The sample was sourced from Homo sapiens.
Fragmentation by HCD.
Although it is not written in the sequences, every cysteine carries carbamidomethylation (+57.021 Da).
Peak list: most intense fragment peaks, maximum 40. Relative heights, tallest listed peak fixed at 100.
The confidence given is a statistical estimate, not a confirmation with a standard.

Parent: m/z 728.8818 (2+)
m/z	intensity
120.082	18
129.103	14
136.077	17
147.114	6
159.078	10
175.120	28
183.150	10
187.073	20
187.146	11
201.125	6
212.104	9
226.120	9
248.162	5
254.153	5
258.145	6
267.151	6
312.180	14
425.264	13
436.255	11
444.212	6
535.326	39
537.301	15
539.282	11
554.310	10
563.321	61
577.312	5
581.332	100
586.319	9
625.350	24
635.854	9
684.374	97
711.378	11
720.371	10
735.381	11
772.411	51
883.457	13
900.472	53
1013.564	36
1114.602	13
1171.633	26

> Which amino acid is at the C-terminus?
R, arginine.

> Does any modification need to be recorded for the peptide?
No, there is none to report.

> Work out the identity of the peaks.
- y1, 175.120
- y2, 312.180
- y3, 425.264
- y4, 554.310
- y5, 625.350
- y6, 772.411
- y7, 900.472
- y8, 1013.564
- y9, 1114.602
- y10, 1171.633
- y10^2, 586.319
- y11^2, 635.854
- b2, 187.073
- b5, 444.212
- y7-NH3, 883.457
- y10-H2O^2, 577.312
- b6-H2O, 539.282
- a2, 159.078
- a3, 258.145
- precursor-NH3^2, 720.371
- F immonium, 120.082

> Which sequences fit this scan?
GEVGTLQFAELHR
Confidence: 0.99
Other possibilities: none in contention

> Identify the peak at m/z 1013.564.
Peak at m/z 1013.564, assigned y8: the last 8 residues (LQFAELHR), charge 1+.

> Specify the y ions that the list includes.
y1, y2, y3, y4, y5, y6, y7, y8, y9, y10 and y11.